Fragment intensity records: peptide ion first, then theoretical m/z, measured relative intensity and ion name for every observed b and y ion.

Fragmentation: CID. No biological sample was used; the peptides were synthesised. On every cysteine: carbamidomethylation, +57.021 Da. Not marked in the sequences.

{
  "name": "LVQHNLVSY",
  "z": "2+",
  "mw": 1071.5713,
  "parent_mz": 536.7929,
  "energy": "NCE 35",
  "peak_list": [[182.081,21,"y1"],[213.160,1,"b2"],[269.113,66,"y2"],[353.206,2,"b6^2"],[366.687,2,"y6^2"],[368.182,5,"y3"],[402.740,6,"b7^2"],[430.717,1,"y7^2"],[446.256,27,"b8^2"],[478.277,3,"b4"],[480.251,2,"y8^2"],[592.320,2,"b5"],[705.404,14,"b6"],[732.367,1,"y6"],[804.473,100,"b7"],[860.426,5,"y7"],[891.505,21,"b8"]]
}

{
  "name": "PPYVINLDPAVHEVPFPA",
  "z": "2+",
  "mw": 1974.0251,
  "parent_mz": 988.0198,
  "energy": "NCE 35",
  "peak_list": [[334.176,1,"y3"],[358.176,1,"b3"],[431.229,17,"y4"],[457.245,4,"b4"],[530.297,5,"y5"],[570.329,6,"b5"],[659.340,14,"y6"],[684.372,4,"b6"],[723.375,77,"b13^2"],[759.901,1,"y14^2"],[772.909,100,"b14^2"],[796.399,13,"y7"],[797.456,13,"b7"],[821.435,15,"b15^2"],[895.467,71,"y8"],[912.483,90,"b8"],[939.493,5,"y17^2"],[943.496,17,"b17^2"],[966.504,5,"y9"],[1063.557,49,"y10"],[1080.572,4,"b10"],[1178.584,7,"y11"],[1179.641,24,"b11"],[1291.668,4,"y12"],[1316.700,10,"b12"],[1405.711,6,"y13"],[1445.742,10,"b13"],[1518.795,3,"y14"],[1544.811,88,"b14"],[1788.932,2,"b16"]]
}

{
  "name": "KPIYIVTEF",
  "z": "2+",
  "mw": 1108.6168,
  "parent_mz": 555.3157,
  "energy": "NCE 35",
  "peak_list": [[166.086,20,"y1"],[226.155,3,"b2"],[295.129,12,"y2"],[339.239,10,"b3"],[396.177,28,"y3"],[408.255,5,"b7^2"],[472.776,26,"b8^2"],[495.245,22,"y4"],[502.302,17,"b4"],[608.329,9,"y5"],[615.386,38,"b5"],[714.455,77,"b6"],[771.392,7,"y6"],[815.503,48,"b7"],[884.476,1,"y7"],[944.545,100,"b8"]]
}

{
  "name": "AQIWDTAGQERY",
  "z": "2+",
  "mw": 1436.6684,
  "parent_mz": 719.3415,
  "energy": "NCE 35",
  "peak_list": [[313.187,30,"b3"],[338.182,19,"y2"],[467.225,34,"y3"],[499.266,26,"b4"],[563.252,5,"y9^2"],[595.283,18,"y4"],[614.293,27,"b5"],[619.794,41,"y10^2"],[628.805,100,"b11^2"],[652.305,79,"y5"],[683.823,4,"y11^2"],[723.342,2,"y6"],[786.378,35,"b7"],[824.390,46,"y7"],[843.400,9,"b8"],[939.417,69,"y8"],[971.458,16,"b9"],[1100.501,13,"b10"],[1125.496,95,"y9"],[1238.580,50,"y10"]]
}

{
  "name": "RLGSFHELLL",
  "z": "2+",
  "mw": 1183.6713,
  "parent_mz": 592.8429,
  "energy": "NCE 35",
  "peak_list": [[245.186,2,"y2"],[349.690,4,"b6^2"],[414.246,45,"b4"],[470.754,100,"b8^2"],[527.296,76,"b9^2"],[561.314,3,"b5"],[698.373,5,"b6"],[827.416,5,"b7"],[940.500,5,"b8"]]
}